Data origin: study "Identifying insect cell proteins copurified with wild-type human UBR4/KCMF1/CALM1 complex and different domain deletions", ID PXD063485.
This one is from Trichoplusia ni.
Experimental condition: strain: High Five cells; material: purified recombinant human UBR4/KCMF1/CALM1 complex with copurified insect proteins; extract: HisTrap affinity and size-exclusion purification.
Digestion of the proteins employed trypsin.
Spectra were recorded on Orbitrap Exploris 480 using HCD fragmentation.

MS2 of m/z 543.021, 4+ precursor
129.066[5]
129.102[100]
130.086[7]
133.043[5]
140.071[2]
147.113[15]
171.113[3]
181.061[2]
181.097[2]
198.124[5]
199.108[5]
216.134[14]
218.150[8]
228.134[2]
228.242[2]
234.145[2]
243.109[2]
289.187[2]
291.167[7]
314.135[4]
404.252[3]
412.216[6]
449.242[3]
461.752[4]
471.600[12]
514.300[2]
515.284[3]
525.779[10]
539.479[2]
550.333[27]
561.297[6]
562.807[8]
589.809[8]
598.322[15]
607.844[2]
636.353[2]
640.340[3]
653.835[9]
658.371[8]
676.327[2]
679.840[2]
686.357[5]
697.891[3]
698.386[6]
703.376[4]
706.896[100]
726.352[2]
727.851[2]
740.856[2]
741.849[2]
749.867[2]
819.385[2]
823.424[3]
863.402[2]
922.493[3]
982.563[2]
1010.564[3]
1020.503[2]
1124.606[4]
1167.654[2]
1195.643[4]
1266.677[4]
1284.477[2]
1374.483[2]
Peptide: (cam)-MREIVHVQAGQC(cam)GNQIGSK
Match confidence: 50%
Other possibilities: MRE(cam)IVHVQAGQC(cam)GNQIGSK (10%); M(cam)REIVHVQAGQC(cam)GNQIGSK (5%)
These differ only in where the modification sits.
Precursor neutral mass: 2168.055 Da
Ion assignments (best match):
129.066[5] "unknown"
129.102[100] "y1-H2O"
130.086[7] "y1-NH3"
133.043[5] "imm(C(cam))"
140.071[2] "unknown"
147.113[15] "y1"
171.113[3] "unknown"
181.061[2] "unknown"
181.097[2] "unknown"
198.124[5] "unknown"
199.108[5] "unknown"
216.134[14] "y2-H2O"
218.150[8] "unknown"
228.134[2] "unknown"
228.242[2] "unknown"
234.145[2] "y2"
243.109[2] "unknown"
289.187[2] "unknown"
291.167[7] "y3"
314.135[4] "unknown"
404.252[3] "y4"
412.216[6] "b6^2"
449.242[3] "unknown"
461.752[4] "b7^2"
471.600[12] "unknown"
514.300[2] "y5-H2O"
515.284[3] "y5-NH3"
525.779[10] "b8^2"
539.479[2] "unknown"
550.333[27] "unknown"
561.297[6] "b9^2"
562.807[8] "unknown"
589.809[8] "b10^2"
598.322[15] "unknown"
607.844[2] "unknown"
636.353[2] "unknown"
640.340[3] "unknown"
653.835[9] "b11^2"
658.371[8] "unknown"
676.327[2] "unknown"
679.840[2] "unknown"
686.357[5] "unknown"
697.891[3] "unknown"
698.386[6] "unknown"
703.376[4] "y7"
706.896[100] "unknown"
726.352[2] "unknown"
727.851[2] "unknown"
740.856[2] "unknown"
741.849[2] "unknown"
749.867[2] "unknown"
819.385[2] "b14^2"
823.424[3] "b6"
863.402[2] "y8"
922.493[3] "b7"
982.563[2] "unknown"
1010.564[3] "unknown"
1020.503[2] "unknown"
1124.606[4] "unknown"
1167.654[2] "unknown"
1195.643[4] "unknown"
1266.677[4] "unknown"
1284.477[2] "unknown"
1374.483[2] "unknown"